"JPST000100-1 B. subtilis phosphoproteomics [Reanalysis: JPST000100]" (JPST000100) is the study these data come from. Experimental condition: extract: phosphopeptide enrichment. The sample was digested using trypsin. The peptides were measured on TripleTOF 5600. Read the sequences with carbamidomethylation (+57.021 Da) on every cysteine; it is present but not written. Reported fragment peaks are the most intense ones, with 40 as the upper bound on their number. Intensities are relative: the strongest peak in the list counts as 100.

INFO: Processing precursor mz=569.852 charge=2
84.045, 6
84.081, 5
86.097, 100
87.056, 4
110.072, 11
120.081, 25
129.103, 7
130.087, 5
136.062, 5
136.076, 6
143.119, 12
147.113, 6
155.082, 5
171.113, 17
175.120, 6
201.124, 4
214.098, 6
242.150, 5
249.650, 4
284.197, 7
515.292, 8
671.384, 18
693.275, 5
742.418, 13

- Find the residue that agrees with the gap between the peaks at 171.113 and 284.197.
  Gap of 113.084 observed, consistent with residue mass 113.084 for leucine or isoleucine (L/I).

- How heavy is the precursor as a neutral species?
  1137.689 Da, found by subtracting 1.00728 from the m/z and multiplying the difference by 2.

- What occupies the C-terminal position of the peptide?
  Residue: arginine (R).

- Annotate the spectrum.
    175.120 y1+
  515.292 y5+
  671.384 y7+
  742.418 y8+
  171.113 b2+
  284.197 b3+
  143.119 a2+
  155.082 PG internal
  242.150 LAG internal
  86.097 imm(L/I)

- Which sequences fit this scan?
  GILLAGVPGVSR (99%)